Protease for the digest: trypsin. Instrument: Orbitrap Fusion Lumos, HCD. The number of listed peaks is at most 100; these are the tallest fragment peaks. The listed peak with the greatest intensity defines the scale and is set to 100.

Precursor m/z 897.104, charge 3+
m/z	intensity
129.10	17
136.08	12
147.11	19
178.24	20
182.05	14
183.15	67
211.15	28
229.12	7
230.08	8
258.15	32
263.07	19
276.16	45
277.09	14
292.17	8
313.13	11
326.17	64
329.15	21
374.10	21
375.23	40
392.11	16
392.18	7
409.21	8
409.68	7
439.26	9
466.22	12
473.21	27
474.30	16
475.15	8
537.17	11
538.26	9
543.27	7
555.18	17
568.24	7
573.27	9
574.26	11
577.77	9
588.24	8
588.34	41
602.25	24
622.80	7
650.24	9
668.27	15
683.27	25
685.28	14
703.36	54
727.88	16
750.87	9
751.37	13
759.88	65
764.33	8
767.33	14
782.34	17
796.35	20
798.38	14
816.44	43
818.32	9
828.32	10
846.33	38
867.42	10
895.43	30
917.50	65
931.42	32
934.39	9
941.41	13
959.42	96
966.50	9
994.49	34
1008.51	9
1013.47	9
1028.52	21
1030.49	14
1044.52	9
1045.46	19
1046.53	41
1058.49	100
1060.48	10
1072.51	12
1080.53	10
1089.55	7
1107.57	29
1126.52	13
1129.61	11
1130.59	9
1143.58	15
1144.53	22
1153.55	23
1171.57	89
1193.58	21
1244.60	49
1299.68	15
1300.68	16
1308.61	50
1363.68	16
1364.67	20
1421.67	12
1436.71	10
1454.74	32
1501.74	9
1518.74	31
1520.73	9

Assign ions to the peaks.
147.11  y1
276.16  y2
375.23  y3
474.30  y4
588.34  y5
703.36  y6
917.50  y8
1046.53  y9
1193.58  y10
1308.61  y11
1421.67  y12
1518.74  y13
759.88  y13++
292.17  b2
568.24  b4
683.27  b5
846.33  b6
959.42  b7
1058.49  b8
1171.57  b9
129.10  y1-H2O
258.15  y2-H2O
1028.52  y9-H2O
1244.60  y11-CH4SO
1454.74  y13-CH4SO
727.88  y13-CH4SO++
750.87  y13-H2O++
751.37  y13-NH3++
782.34  b6-CH4SO
828.32  b6-H2O
895.43  b7-CH4SO
941.41  b7-H2O
994.49  b8-CH4SO
1107.57  b9-CH4SO
577.77  b9-NH3++
1364.67  b11-NH3
1030.49  a8
1143.58  a9
183.15  LP-CO internal
211.15  LP internal
229.12  ID internal
230.08  DN internal
263.07  M[Oxidation]D internal
277.09  EM[Oxidation] internal
326.17  PID internal
329.15  DNV internal
374.10  EM[Oxidation]D-H2O internal
392.11  EM[Oxidation]D internal
392.18  DYI internal
439.26  LPID internal
473.21  PIDM[Oxidation] internal
555.18  EM[Oxidation]DY internal
602.25  PIDM[Oxidation]E internal
136.08  imm Y

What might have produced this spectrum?
YKEM[Oxidation]DYIVLPIDM[Oxidation]ETIDNVVEK
Assignment confidence: 99%